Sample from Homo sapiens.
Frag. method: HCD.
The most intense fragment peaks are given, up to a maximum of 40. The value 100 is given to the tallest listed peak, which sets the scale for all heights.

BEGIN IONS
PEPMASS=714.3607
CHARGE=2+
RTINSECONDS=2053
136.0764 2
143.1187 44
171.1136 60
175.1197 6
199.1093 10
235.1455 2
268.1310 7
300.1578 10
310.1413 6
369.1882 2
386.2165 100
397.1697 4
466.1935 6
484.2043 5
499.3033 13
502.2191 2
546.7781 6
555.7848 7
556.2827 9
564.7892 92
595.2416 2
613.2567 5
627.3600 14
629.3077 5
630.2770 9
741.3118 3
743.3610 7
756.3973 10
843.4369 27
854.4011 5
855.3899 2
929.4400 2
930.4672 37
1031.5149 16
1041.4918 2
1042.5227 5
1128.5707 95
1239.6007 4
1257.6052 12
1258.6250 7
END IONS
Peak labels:
| m/z | ion |
|---|---|
| 175.1197 | y1 |
| 386.2165 | y3 |
| 499.3033 | y4 |
| 627.3600 | y5 |
| 756.3973 | y6 |
| 843.4369 | y7 |
| 930.4672 | y8 |
| 1031.5149 | y9 |
| 1128.5707 | y10 |
| 564.7892 | y10++ |
| 1257.6052 | y11 |
| 629.3077 | y11++ |
| 171.1136 | b2 |
| 300.1578 | b3 |
| 369.1882 | y3-NH3 |
| 555.7848 | y10-H2O++ |
| 1239.6007 | y11-H2O |
| 143.1187 | a2 |
| 199.1093 | int. PT |
| 502.2191 | int. PTSSQ[Deamidated] |
| 630.2770 | int. PTSSQ[Deamidated]Q |
| 556.2827 | y10-H2O++ 13C |
Best match: AVEPTSSQ[Deamidated]QIPNR (90%)
Explained intensity: 88%; Bonds covered: 10 of 12; Source protein: Probable methyltransferase-like protein 25 (METTL25, Q8N6Q8); Protein positions: 322-334; Protein's organism: Homo sapiens; Neutral mass: 1426.707 Da; Residues the ladder does not order: A1-V2, P11-N12